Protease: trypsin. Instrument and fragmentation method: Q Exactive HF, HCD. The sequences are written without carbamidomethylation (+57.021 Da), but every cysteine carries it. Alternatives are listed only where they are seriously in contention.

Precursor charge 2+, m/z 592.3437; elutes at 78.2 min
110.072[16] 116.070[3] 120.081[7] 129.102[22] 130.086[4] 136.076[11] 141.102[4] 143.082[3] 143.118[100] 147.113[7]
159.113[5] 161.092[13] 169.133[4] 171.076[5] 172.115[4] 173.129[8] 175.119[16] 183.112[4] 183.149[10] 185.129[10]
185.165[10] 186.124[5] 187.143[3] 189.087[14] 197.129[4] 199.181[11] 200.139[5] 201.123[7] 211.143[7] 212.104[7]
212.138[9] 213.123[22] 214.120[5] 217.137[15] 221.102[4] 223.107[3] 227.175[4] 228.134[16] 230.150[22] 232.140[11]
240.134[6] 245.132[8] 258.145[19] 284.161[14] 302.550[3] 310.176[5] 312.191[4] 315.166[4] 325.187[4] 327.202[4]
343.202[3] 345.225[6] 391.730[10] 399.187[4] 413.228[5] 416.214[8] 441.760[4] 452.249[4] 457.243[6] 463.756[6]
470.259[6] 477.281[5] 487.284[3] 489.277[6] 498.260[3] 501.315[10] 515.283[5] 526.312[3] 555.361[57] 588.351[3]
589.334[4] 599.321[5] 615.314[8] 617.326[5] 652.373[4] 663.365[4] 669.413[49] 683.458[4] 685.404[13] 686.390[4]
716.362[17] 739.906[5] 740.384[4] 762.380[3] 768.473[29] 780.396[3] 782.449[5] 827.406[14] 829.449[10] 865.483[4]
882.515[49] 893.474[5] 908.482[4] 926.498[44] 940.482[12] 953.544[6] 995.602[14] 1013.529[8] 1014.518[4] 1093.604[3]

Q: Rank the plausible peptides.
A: TSLNVNPLLGR (confidence 99%)

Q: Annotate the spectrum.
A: 175.119 -> y1, 232.140 -> y2, 345.225 -> y3, 555.361 -> y5, 768.473 -> y7, 882.515 -> y8, 441.760 -> y8(2+), 995.602 -> y9, 189.087 -> b2, 416.214 -> b4, 515.283 -> b5, 652.373 -> y6-NH3, 865.483 -> y8-NH3, 171.076 -> b2-H2O, 284.161 -> b3-H2O, 399.187 -> b4-NH3, 498.260 -> b5-NH3, 161.092 -> a2, 487.284 -> a5, 315.166 -> int SLN, 325.187 -> int NPL, 327.202 -> int LNV

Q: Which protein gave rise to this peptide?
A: 56 kDa early-staged encapsulation-inducing protein (enp-2, Q9Y1W6), residues 303 to 313.

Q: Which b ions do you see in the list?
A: b2, b4 and b5.